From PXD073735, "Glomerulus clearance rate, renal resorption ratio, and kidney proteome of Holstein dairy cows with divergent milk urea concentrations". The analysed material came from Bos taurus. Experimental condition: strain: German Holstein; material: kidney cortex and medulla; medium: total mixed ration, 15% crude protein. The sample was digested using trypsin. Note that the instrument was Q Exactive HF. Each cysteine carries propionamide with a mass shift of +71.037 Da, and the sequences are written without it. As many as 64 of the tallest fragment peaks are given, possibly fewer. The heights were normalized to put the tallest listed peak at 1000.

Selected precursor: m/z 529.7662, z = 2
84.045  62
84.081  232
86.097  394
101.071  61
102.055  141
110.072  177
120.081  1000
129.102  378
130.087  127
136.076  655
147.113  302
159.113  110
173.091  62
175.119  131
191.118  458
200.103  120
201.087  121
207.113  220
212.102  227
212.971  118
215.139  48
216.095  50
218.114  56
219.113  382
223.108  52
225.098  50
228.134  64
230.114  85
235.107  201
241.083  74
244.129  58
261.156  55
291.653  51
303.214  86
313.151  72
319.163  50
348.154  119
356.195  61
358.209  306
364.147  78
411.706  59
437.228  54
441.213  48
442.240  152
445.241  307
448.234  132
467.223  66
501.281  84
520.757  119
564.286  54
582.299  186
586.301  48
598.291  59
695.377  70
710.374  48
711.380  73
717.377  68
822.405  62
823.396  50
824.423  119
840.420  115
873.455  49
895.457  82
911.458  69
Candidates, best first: none found